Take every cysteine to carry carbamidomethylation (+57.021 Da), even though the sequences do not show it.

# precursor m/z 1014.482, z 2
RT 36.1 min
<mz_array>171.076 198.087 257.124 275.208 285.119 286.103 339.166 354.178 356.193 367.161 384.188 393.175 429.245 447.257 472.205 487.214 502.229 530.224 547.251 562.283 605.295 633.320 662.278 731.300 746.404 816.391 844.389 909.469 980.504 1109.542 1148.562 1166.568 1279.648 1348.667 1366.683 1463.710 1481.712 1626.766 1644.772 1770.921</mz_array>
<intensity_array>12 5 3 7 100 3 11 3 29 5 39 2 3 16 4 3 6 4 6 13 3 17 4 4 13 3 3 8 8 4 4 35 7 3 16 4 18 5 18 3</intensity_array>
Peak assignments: 275.208 -> y2, 447.257 -> y4, 562.283 -> y5, 633.320 -> y6, 746.404 -> y7, 909.469 -> y8, 980.504 -> y9, 1109.542 -> y10, 1166.568 -> y11, 1279.648 -> y12, 1366.683 -> y13, 1481.712 -> y14, 1644.772 -> y15, 171.076 -> b2, 285.119 -> b3, 384.188 -> b4, 547.251 -> b5, 662.278 -> b6, 429.245 -> y4-18, 1148.562 -> y11-18, 1348.667 -> y13-18, 1463.710 -> y14-18, 1626.766 -> y15-18, 367.161 -> b4-17, 530.224 -> b5-17, 731.300 -> b7-18, 844.389 -> b8-18, 257.124 -> a3, 356.193 -> a4
Peptide matches:
#1 (+26)-SGNVYDSLGEAYLADGDKK | 0.80

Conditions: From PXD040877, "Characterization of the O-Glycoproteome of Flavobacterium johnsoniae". The sample was prepared from Flavobacterium johnsoniae UW101. The sample: strain: UW101; extract: SDS-PAGE gel bands, trypsin digest. The proteins underwent trypsin digestion. Data acquired on Orbitrap Fusion Lumos.